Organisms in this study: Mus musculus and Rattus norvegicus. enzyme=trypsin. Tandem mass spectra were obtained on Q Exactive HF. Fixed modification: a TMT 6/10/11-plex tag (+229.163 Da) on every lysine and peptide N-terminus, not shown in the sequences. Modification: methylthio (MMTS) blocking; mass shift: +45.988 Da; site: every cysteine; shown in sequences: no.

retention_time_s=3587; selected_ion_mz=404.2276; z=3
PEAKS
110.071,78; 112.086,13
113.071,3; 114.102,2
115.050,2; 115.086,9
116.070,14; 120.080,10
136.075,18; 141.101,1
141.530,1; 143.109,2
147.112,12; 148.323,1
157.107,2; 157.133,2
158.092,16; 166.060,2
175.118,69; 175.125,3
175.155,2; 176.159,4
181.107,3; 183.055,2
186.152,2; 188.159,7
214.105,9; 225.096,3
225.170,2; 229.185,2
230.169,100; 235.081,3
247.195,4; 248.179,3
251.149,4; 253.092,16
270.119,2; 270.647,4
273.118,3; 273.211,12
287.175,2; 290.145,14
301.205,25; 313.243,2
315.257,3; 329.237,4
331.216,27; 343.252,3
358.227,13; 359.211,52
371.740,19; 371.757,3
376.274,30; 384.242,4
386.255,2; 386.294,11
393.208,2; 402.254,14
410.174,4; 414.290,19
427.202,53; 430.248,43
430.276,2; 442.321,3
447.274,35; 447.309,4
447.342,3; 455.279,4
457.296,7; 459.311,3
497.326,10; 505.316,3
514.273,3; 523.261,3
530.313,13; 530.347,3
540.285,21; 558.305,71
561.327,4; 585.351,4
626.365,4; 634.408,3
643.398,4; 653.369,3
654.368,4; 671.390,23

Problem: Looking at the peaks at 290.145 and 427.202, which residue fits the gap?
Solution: Subtraction gives 137.057, which matches the residue mass of histidine (H) (137.059).

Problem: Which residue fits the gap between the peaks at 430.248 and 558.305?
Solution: It works out to 128.057, which fits glutamine (Q) (residue mass 128.059).

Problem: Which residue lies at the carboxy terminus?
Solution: It is arginine (R).

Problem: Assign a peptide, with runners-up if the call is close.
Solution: EAQLIHDR (prob. 99%)

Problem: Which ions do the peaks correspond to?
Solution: 110.071: imm H, 112.086: imm R-NH3, 157.107: y1-H2O, 158.092: y1-NH3, 175.118: y1, 214.105: y3++, 225.096: internal HD-CO, 230.169: intact tag, 251.149: internal IH, 253.092: internal HD, 270.647: y4++, 273.118: y2-NH3, 290.145: y2, 331.216: a1, 359.211: b1, 402.254: a2, 410.174: y3-NH3, 427.202: y3, 430.248: b2, 523.261: y4-NH3, 530.313: a3, 540.285: y4, 558.305: b3, 643.398: a4, 653.369: y5, 654.368: b4-NH3, 671.390: b4

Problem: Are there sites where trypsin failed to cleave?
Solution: Missed sites: 0.